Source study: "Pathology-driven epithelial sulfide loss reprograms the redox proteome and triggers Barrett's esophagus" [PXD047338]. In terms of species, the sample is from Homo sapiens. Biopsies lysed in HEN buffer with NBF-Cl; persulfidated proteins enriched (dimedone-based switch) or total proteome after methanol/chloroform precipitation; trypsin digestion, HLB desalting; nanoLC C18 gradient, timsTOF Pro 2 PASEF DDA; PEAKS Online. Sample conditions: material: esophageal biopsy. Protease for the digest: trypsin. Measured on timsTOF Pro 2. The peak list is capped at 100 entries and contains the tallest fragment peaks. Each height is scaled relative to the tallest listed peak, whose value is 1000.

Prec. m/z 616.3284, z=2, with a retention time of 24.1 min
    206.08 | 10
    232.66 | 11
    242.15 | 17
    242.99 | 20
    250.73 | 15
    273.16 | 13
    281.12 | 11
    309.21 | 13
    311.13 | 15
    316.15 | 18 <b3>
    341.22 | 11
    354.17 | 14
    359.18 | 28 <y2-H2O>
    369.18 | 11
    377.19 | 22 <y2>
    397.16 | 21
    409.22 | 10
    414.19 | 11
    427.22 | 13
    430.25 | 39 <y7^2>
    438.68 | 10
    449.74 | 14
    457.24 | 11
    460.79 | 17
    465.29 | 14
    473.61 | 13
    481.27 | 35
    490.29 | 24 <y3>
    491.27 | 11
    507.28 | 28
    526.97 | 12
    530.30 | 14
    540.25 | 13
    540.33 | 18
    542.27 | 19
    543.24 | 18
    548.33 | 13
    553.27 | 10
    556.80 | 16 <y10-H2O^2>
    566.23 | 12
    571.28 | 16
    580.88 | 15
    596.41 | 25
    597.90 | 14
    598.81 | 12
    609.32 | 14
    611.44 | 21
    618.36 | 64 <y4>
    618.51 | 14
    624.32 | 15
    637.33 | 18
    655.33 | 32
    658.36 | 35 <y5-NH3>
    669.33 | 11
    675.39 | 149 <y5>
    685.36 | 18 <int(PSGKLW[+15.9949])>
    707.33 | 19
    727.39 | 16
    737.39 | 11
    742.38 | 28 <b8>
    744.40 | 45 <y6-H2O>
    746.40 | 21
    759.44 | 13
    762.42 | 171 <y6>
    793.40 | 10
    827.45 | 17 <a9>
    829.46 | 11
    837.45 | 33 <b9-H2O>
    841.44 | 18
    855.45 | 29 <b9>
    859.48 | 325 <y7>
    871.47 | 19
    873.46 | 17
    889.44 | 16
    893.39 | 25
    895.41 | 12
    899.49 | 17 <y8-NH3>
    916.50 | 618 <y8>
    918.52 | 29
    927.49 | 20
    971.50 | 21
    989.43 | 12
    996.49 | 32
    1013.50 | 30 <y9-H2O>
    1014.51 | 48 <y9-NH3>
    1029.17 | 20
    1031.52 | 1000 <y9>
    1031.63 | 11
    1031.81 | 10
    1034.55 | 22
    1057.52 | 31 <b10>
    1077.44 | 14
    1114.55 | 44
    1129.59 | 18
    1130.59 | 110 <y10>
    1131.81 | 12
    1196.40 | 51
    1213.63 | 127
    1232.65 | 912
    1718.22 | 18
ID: TVDGPSGKLW[+15.9949]R - 90%
Modifications: oxidation on W10 | Molecular formula: C54H86N16O17 | Calculated monoisotopic mass: 1230.6357 Da | Matched intensity: 56% | Cleavages seen: 10 of 10 | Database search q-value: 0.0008 | Source protein: Glyceraldehyde-3-phosphate dehydrogenase (GAPDH, P04406) | Neutral mass: 1230.642 Da | Order not fixed by the main ion series: none